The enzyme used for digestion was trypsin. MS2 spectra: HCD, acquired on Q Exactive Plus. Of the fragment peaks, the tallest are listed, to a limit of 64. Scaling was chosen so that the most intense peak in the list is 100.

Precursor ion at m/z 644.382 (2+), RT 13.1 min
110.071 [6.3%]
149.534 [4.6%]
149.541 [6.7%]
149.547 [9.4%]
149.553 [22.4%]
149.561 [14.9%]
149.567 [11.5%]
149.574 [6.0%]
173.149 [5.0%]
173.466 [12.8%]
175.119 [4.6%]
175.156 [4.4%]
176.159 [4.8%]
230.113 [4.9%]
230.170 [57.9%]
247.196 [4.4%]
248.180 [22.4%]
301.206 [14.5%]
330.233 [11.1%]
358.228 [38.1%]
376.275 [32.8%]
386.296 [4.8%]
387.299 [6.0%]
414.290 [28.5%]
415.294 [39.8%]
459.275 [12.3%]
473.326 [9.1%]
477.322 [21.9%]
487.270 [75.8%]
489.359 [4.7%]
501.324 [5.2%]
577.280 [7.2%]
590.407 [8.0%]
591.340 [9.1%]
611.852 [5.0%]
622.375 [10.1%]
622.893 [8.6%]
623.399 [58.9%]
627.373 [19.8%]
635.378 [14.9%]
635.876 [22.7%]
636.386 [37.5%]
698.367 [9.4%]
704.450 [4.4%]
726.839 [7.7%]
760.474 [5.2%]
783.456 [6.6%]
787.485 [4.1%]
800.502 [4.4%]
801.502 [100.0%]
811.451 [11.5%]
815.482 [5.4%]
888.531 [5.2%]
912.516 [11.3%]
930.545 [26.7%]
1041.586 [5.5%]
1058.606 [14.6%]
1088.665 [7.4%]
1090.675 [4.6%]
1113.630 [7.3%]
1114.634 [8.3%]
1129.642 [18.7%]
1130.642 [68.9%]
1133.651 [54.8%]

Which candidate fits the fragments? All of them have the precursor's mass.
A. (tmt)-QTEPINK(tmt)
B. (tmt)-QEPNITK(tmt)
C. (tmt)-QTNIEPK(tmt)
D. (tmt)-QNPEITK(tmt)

B, which is (tmt)-QEPNITK(tmt).

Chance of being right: 90%
Labelled peaks:
  376.28 y1
  477.32 y2
  590.41 y3
  704.45 y4
  801.50 y5
  930.55 y6
  358.23 b1
  487.27 b2
  698.37 b4
  811.45 b5
  330.23 a1
  459.28 a2
  783.46 a5
  635.38 precursor-H2O++
  635.88 precursor-NH3++
  230.17 intact tag